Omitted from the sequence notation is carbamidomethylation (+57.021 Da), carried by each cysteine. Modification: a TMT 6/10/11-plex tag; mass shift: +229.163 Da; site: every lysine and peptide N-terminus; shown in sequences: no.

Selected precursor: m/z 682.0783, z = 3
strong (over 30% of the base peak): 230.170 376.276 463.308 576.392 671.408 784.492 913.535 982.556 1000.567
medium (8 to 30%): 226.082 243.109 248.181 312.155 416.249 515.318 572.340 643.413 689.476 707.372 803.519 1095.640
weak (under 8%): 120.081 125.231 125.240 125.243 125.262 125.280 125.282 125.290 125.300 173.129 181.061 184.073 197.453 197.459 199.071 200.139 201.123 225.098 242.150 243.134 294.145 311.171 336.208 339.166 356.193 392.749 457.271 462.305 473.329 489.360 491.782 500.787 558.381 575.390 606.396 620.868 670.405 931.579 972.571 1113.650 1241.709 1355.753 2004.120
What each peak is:
576.392: y3
671.408: b4
463.308: y2
376.276: y1
784.492: b5
982.556: b7-H2O
1000.567: b7
913.535: b6
230.170: whole tag
572.340: b3
803.519: y5
689.476: y4
515.318: b2
416.249: b1
243.109: internal QN
1095.640: b8-H2O
643.413: a4
243.134: internal LE
201.123: internal SL
173.129: internal SL-CO
242.150: internal LQ
1113.650: b8
931.579: y6
1241.709: b9
356.193: internal LQN
1355.753: b10
558.381: y3-H2O
972.571: a7
Sequences that fit:
  WVGVLESLQNILSK: 99%
Mods: only the fixed ones
Molecular formula: C89[13C]8H160N20[15N]2O25
Theoretical neutral mass: 2043.2134 Da
Precursor mass error: -0.2 ppm
Explained intensity: 79%
Bonds covered: 13 of 13
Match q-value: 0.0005
Order taken from the database: none

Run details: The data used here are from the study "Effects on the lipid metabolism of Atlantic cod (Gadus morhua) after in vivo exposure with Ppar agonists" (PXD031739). Material from Gadus morhua was analysed. Proteins were cut into peptides with trypsin. Instrument and fragmentation method: Q Exactive, HCD.